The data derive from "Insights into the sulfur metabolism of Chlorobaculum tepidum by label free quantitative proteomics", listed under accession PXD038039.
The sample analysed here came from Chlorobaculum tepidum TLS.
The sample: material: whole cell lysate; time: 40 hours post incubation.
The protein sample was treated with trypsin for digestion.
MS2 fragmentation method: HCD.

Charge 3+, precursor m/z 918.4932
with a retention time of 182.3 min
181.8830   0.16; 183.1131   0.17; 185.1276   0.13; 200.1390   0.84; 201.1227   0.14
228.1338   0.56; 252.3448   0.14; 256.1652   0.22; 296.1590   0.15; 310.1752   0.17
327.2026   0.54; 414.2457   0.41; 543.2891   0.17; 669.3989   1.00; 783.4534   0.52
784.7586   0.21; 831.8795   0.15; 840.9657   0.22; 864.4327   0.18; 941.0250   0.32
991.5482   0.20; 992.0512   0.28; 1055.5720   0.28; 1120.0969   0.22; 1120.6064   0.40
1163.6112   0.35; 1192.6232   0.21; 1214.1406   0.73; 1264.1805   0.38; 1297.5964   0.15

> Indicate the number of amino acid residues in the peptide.
25 residues.

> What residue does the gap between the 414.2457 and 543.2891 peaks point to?
The gap equals 129.0434 and corresponds to glutamate (E), which has a residue mass of 129.0426.

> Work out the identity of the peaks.
414.2457: y4; 543.2891: y5; 669.3989: y12 2+; 783.4534: y14 2+; 840.9657: y15 2+; 941.0250: y17 2+; 991.5482: y18 2+; 1055.5720: y19 2+; 1120.0969: y20 2+; 1163.6112: y21 2+; 1214.1406: y22 2+; 228.1338: b2; 327.2026: b3; 310.1752: b3-NH3; 200.1390: a2; 183.1131: int. VT-H2O; 185.1276: int. AI; 201.1227: int. VT; 992.0512: y18 2+ M+1; 1120.6064: y20 2+ M+1

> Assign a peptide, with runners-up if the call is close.
- NLVTSEQTSLDLDAIIEVLREPAAR (near certain)

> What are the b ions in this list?
b2 and b3.

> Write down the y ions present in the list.
y4, y5, y12, y14, y15, y17, y18, y19, y20, y21 and y22.